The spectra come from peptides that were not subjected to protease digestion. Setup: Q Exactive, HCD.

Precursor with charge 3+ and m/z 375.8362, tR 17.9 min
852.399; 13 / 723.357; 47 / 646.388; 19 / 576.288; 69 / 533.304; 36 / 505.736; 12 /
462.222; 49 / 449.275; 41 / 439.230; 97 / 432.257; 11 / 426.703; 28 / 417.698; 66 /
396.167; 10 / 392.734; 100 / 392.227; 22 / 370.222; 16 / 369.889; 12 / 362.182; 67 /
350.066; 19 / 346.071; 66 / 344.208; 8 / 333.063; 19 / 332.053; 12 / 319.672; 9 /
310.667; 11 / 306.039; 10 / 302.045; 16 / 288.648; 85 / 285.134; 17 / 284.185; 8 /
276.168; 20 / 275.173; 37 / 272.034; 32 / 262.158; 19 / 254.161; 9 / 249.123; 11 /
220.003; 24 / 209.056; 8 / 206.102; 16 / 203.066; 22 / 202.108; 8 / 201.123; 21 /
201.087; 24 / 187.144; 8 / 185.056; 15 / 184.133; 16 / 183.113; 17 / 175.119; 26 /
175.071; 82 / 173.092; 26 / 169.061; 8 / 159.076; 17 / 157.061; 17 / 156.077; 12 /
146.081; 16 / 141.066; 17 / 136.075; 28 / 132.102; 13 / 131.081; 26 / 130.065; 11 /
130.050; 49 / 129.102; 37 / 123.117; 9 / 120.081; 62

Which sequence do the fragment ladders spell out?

With a charge of 3+, the precursor at m/z 375.8362 amounts to 1124.487 Da as a neutral molecule.

y ions, from the C-terminus, starting at water plus a proton (19.018):
y1 175.119: +156.101 = R
y2 276.168: +101.049 = T
y3 439.230: +163.062 = Y
y4 576.288: +137.058 = H
y5 723.357: +147.069 = F
y6 852.399: +129.042 = E
Taking the last y ion from MH+ leaves 273.10 = tentatively S + W, order unknown

These steps get as far as [273.10]EFHYTR, leaving the gaps open.

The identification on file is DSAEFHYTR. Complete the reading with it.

273.10: DSA, 273.096 by calculation
Peptide mass: 1124.489 Da (calculated).

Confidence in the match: 99%
Fragment matches:
120.08	F immonium
131.08	int SA-CO
136.08	Y immonium
141.07	int SA-H2O
159.08	int SA
173.09	int AE-CO
175.07	a2+
175.12	y1+
185.06	b2-H2O+
201.09	int AE
203.07	b2+
276.17	y2+
285.13	int FH
288.65	y4++
362.18	y5++
417.70	y6-H2O++
426.70	y6++
439.23	y3+
462.22	y7++
505.74	y8++
576.29	y4+
723.36	y5+
852.40	y6+